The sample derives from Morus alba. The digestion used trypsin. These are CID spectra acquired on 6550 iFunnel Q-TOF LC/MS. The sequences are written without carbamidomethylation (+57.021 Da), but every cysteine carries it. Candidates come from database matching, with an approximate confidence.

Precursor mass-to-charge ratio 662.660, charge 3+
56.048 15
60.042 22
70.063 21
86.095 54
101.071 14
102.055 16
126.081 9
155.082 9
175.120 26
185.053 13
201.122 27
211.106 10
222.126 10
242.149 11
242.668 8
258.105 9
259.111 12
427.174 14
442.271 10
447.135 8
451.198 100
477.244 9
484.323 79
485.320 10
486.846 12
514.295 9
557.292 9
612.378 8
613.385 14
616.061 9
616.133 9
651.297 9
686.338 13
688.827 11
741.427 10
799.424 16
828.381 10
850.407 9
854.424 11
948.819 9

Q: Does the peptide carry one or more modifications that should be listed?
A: No, none.

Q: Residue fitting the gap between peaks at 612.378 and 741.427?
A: The distance between the peaks is 129.049, which fits the residue mass of glutamate (E), 129.043.

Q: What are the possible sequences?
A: SLIQDEIEDSDEQPLVR (confidence 0.99)

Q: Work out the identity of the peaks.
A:
70.063 Imm-P
86.095 Imm-L/I
101.071 Imm-Q
102.055 Imm-E
175.120 y1
201.122 b2
242.149 int IQ
242.668 y4 2+
442.271 b4
447.135 int EDSD
484.323 y4
557.292 b5
612.378 y5
686.338 b6
741.427 y6
799.424 b7
828.381 y14-NH3 2+

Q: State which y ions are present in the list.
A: y1, y4, y5 and y6.

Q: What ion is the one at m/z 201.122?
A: The peak at m/z 201.122 belongs to b2, i.e. the first 2 residues (SL), charge 1+.